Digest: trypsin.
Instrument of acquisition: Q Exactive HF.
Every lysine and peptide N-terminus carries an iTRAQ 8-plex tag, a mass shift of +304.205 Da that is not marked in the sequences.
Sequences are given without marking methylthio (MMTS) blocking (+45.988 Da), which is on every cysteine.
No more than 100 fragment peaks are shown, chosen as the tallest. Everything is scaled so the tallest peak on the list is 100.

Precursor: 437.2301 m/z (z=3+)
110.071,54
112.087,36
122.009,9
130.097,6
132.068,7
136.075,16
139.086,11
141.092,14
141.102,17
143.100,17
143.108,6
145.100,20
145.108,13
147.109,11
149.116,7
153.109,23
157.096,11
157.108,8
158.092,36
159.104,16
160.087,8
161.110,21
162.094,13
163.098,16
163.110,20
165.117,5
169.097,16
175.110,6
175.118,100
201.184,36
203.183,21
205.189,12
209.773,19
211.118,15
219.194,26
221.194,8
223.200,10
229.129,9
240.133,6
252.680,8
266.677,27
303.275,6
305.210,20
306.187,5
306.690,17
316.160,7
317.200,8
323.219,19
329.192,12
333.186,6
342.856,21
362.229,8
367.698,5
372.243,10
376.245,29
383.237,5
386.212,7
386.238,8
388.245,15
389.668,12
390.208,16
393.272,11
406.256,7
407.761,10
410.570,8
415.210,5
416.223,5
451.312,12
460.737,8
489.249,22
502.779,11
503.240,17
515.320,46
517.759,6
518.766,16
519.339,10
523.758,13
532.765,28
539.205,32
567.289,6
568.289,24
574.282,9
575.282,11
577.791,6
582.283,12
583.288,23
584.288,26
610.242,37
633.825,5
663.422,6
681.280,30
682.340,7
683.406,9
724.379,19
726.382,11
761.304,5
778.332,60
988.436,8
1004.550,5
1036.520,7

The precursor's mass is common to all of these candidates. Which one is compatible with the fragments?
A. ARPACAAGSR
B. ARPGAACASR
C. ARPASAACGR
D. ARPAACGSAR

D

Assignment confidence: 99%
Fragment matches:
m/z 175.118: y1 +R
m/z 333.186: y3 +SA
m/z 390.208: y4 +G
m/z 539.205: y5 +C
m/z 610.242: y6 +A
m/z 681.280: y7 +A
m/z 778.332: y8 +P
m/z 389.668: y8²⁺
m/z 376.245: b1 +A
m/z 266.677: b2²⁺ +R
m/z 386.238: b5²⁺ +PAA
m/z 460.737: b6²⁺ +C
m/z 489.249: b7²⁺ +G
m/z 532.765: b8²⁺ +S
m/z 568.289: b9²⁺ +A
m/z 157.108: y1-H2O
m/z 158.092: y1-NH3
m/z 229.129: y2-NH3
m/z 316.160: y3-NH3
m/z 761.304: y8-NH3
m/z 515.320: b2-NH3
m/z 306.690: b3-NH3²⁺
m/z 683.406: b4-NH3
m/z 523.758: b8-H2O²⁺
m/z 240.133: int. PAA
m/z 112.087: Imm-R-NH3
m/z 305.210: cleaved tag